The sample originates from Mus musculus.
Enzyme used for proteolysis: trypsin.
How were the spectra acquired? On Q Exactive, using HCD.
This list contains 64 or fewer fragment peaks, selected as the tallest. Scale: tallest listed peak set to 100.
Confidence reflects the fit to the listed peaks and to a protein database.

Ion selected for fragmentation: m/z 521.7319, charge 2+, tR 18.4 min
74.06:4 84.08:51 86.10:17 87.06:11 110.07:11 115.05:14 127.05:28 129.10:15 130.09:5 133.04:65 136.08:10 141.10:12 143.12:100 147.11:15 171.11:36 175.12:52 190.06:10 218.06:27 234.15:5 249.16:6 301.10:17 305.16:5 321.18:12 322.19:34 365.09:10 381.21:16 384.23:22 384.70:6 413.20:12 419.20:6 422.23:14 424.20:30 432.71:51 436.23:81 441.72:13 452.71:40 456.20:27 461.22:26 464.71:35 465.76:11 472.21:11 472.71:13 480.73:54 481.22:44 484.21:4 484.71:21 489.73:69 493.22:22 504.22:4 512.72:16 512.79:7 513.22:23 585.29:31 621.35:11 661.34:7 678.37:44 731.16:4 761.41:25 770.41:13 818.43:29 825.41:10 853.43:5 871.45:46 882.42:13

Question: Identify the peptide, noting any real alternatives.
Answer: C[Carbamidomethyl]GM[Oxidation]K[GG]NFR, 0.99

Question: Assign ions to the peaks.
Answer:
175.12,y1
322.19,y2
436.23,y3
678.37,y4
825.41,y5
413.20,y5++
882.42,y6
441.72,y6++
218.06,b2
365.09,b3
305.16,y2-NH3
419.20,y3-NH3
661.34,y4-NH3
761.41,y5-CH4SO
381.21,y5-CH4SO++
818.43,y6-CH4SO
301.10,b3-CH4SO
133.04,a1
190.06,a2
489.73,parent-CH4SO++
512.72,parent-H2O++
513.22,parent-NH3++
87.06,Imm-N

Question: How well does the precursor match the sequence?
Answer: Expected m/z 521.7315; deviation +0.8 ppm.